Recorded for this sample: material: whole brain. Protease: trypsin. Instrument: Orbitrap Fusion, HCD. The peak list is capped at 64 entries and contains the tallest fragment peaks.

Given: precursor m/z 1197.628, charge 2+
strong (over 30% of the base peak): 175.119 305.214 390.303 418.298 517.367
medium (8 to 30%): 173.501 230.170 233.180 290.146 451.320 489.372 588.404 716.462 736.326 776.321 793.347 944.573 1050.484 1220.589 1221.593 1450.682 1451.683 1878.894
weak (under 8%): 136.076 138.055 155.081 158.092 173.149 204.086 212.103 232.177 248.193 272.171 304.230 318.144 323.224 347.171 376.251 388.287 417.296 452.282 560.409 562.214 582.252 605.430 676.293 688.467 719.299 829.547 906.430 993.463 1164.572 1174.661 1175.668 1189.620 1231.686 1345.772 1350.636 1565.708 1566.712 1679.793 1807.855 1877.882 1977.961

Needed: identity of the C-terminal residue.
Arginine (R).

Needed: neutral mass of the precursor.
The expression (m/z − 1.00728) × 2 evaluates to 2393.241 Da.

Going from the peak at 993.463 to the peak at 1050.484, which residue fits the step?
A difference of 57.021 is observed; it matches glycine (G), residue mass 57.021.

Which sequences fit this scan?
(+304.21)-LVAQLDTEGIGSLGPGYEDR (99%)

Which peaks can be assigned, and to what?
* 136.076 = immonium Y
* 155.081 = int. GP
* 158.092 = y(1)-NH3
* 175.119 = y(1)
* 212.103 = int. GPG
* 290.146 = y(2)
* 305.214 = whole tag
* 318.144 = int. PGY
* 390.303 = a(1)
* 418.298 = b(1)
* 489.372 = a(2)
* 517.367 = b(2)
* 560.409 = a(3)
* 562.214 = int. PGYED
* 582.252 = y(4)
* 588.404 = b(3)
* 688.467 = a(4)
* 716.462 = b(4)
* 719.299 = y(6)-NH3
* 736.326 = y(6)
* 776.321 = y(7)-NH3
* 793.347 = y(7)
* 829.547 = b(5)
* 906.430 = y(8)
* 944.573 = b(6)
* 993.463 = y(9)
* 1050.484 = y(10)
* 1174.661 = b(8)
* 1175.668 = b(8) iso1
* 1220.589 = y(12)
* 1221.593 = y(12) iso1
* 1231.686 = b(9)
* 1450.682 = y(14)
* 1451.683 = y(14) iso1
* 1565.708 = y(15)
* 1877.882 = y(18)